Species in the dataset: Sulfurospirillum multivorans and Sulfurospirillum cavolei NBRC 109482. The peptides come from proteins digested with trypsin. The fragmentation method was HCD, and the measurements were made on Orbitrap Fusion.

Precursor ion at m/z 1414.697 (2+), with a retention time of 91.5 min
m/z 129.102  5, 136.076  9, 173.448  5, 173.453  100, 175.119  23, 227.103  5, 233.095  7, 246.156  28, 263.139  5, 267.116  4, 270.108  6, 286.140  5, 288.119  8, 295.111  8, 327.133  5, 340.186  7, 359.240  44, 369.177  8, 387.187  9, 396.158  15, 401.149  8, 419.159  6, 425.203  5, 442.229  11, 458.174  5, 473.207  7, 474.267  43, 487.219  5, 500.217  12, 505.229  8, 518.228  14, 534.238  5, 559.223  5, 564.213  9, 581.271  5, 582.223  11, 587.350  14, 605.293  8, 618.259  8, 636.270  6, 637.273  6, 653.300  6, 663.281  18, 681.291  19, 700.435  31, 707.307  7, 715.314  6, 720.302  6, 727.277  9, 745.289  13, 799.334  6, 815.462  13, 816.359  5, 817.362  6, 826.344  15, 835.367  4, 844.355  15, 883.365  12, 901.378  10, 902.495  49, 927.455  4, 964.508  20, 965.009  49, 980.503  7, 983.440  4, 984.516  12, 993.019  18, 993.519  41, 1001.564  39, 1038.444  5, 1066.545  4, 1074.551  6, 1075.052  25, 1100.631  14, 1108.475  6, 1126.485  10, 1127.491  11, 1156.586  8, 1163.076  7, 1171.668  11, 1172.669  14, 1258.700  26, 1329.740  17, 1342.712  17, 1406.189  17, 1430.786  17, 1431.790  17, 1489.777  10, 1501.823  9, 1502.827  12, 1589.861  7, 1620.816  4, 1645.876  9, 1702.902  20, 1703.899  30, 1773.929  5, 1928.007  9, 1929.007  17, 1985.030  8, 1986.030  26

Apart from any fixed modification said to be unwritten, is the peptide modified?
No reportable modification.

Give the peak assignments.
a2 at 129.102; Imm-Y at 136.076; y1 at 175.119; internal TM at 233.095; y2 at 246.156; internal MY-CO at 267.116; internal GET-H2O at 270.108; b3 at 286.140; internal GET at 288.119; internal MY at 295.111; internal YY at 327.133; y3 at 359.240; b4-H2O at 369.177; b4 at 387.187; internal TMY at 396.158; internal GETM at 419.159; internal MYY at 458.174; y4 at 474.267; b5-H2O at 500.217; b5 at 518.228; internal TMYY at 559.223; y5 at 587.350; a6 at 653.300; b6-H2O at 663.281; b6 at 681.291; y6 at 700.435; y7 at 815.462; a7 at 816.359; b7-H2O at 826.344; b7 at 844.355; b8-H2O at 883.365; b8 at 901.378; y8 at 902.495; y21++ at 964.508; y22++ at 993.019; y22++ iso1 at 993.519; y9 at 1001.564; y23++ at 1074.551; y10 at 1100.631; b11-H2O at 1108.475; b11 at 1126.485; b11 iso1 at 1127.491; y11 at 1171.668; y11 iso1 at 1172.669; y12 at 1258.700; y13 at 1329.740; p-NH3++ at 1406.189; y14 at 1430.786; y14 iso1 at 1431.790; y15 at 1501.823; y15 iso1 at 1502.827; y17 at 1645.876; y18 at 1702.902; y18 iso1 at 1703.899; y19 at 1773.929; y21 at 1928.007; y21 iso1 at 1929.007; y22 at 1985.030

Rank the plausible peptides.
VGETMYYGPGAGGSATASAVVSDLIDIAR
Match probability: 99%